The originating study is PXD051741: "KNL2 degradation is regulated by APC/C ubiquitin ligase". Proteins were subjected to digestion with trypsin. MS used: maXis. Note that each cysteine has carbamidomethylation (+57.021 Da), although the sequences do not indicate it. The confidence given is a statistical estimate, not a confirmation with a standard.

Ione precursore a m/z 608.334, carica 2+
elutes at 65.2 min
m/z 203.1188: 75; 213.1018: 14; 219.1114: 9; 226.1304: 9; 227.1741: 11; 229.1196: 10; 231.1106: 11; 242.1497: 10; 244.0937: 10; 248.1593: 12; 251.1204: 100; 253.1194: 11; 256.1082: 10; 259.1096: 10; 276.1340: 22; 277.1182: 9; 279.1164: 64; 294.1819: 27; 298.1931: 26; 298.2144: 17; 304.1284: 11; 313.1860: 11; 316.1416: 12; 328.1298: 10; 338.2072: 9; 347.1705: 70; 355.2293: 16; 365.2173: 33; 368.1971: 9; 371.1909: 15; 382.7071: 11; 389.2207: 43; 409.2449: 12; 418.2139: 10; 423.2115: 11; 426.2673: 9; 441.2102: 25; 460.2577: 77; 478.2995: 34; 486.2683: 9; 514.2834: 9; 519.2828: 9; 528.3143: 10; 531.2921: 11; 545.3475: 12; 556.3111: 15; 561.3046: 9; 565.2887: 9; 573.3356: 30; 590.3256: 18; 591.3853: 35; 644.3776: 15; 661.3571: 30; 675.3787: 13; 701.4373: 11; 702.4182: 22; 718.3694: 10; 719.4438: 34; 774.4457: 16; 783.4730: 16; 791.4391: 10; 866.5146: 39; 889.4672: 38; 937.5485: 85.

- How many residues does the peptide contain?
  10 amino acid residues.

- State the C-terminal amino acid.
  K, lysine.

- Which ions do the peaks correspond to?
  m/z 251.1204: a2
m/z 279.1164: b2
m/z 294.1819: y2
m/z 298.2144: internal LLA
m/z 347.1705: internal AFQ
m/z 365.2173: y3
m/z 389.2207: internal FQL
m/z 426.2673: internal QLLA
m/z 460.2577: internal AFQL
m/z 478.2995: y4
m/z 591.3853: y5
m/z 702.4182: y6-NH3
m/z 719.4438: y6
m/z 866.5146: y7
m/z 937.5485: y8

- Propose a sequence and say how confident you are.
  1. FMAFQLLAFK	0.99

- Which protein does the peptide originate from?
  EMB2765 (AXX17_At2g35650, A0A178VV92), residues 381 to 390; number of other genes with the same peptide: 4.

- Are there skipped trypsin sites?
  Zero.

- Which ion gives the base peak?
  The ion a2 accounts for m/z 251.1204: the first 2 residues (FM), charge 1+, minus CO.

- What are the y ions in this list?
  y2, y3, y4, y5, y6, y7 and y8.